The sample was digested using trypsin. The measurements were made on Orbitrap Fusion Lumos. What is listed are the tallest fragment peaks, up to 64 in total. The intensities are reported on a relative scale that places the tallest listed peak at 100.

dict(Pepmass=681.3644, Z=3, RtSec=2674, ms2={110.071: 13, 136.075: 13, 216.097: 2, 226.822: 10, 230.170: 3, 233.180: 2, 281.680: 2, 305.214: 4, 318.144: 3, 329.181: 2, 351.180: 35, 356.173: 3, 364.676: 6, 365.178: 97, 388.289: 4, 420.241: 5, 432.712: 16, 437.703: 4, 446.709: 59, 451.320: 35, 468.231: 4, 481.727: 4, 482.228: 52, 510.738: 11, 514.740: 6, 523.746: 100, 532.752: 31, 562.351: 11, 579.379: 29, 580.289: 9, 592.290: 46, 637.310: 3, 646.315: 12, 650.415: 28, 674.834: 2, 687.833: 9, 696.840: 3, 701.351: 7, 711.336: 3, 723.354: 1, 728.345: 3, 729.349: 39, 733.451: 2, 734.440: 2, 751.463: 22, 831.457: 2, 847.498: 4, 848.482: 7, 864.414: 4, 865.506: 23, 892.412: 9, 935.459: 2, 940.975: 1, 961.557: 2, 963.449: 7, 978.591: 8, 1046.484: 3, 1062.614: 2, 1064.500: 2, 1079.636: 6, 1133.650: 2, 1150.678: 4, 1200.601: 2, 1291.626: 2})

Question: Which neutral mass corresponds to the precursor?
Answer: Take the m/z, subtract 1.00728, multiply what remains by 3, and you get 2041.071 Da.

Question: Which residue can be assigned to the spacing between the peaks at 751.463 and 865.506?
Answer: The residue matching the gap of 114.043 is asparagine (N), residue mass 114.043.

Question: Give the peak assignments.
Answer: 110.071 -> imm H; 136.075 -> imm Y; 216.097 -> int NT; 281.680 -> y2-NH3++; 305.214 -> intact tag; 329.181 -> int TLN; 356.173 -> b4-H2O++; 365.178 -> b4++; 420.241 -> b1; 437.703 -> b5-H2O++; 446.709 -> b5++; 451.320 -> y1; 482.228 -> b6++; 523.746 -> b7-H2O++; 532.752 -> b7++; 562.351 -> y2-NH3; 579.379 -> y2; 580.289 -> b8-H2O++; 592.290 -> b3; 637.310 -> b9-H2O++; 646.315 -> b9++; 650.415 -> y3; 687.833 -> b10-H2O++; 696.840 -> b10++; 701.351 -> a4; 711.336 -> b4-H2O; 723.354 -> b11-H2O++; 729.349 -> b4; 733.451 -> y4-H2O; 734.440 -> y4-NH3; 751.463 -> y4; 847.498 -> y5-H2O; 848.482 -> y5-NH3; 864.414 -> a5; 865.506 -> y5; 892.412 -> b5; 935.459 -> a6; 961.557 -> y6-NH3; 963.449 -> b6; 978.591 -> y6; 1046.484 -> b7-H2O; 1062.614 -> y7-NH3; 1064.500 -> b7; 1079.636 -> y7; 1133.650 -> y8-NH3; 1150.678 -> y8; 1291.626 -> b9

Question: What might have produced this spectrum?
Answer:
1. (tmtpro)-DGDHYATLNTAQK(tmtpro): almost certain